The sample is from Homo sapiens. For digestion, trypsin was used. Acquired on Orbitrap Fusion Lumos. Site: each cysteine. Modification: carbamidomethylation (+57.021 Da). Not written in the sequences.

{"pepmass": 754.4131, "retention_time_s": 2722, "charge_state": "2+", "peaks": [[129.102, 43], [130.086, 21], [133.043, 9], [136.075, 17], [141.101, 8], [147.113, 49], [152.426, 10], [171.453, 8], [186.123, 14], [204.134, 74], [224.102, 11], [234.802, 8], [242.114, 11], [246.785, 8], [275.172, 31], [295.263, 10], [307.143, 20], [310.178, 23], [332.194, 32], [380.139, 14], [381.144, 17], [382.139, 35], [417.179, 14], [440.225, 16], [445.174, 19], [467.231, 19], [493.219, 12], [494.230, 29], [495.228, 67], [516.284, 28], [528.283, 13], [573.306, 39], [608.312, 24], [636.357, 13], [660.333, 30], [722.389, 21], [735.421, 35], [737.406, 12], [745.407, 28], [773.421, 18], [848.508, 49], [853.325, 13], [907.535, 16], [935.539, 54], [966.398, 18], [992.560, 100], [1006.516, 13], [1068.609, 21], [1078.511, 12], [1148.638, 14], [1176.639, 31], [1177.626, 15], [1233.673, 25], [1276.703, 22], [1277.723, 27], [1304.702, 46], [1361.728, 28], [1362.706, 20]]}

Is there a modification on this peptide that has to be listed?
Yep: acetylation on the N-terminus.

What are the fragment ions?
y1 +K at 147.11 | y2 +G at 204.13 | y3 +A at 275.17 | y4 +G at 332.19 | y6 +PS at 516.28 | y7 +G at 573.31 | y8 +S at 660.33 | y9 +L at 773.42 | y12 +PVV at 1068.61 | b4 at 440.23 | b6 +PV at 636.36 | b7 +V at 735.42 | b8 +L at 848.51 | b9 +S at 935.54 | b10 +G at 992.56 | b12 +PS at 1176.64 | b13 +G at 1233.67 | b14 +A at 1304.70 | b15 +G at 1361.73 | y1-18 at 129.10 | y1-17 at 130.09 | y2-18 at 186.12 | a14 at 1276.70 | precursor-18(2+) at 745.41 | internal-SGP-18 at 224.10 | internal-SGP at 242.11

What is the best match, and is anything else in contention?
[Acetyl]-SGPRPVVLSGPSGAGK (near certain)

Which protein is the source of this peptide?
Guanylate kinase (GUK1, Q16774), residues 2 to 17.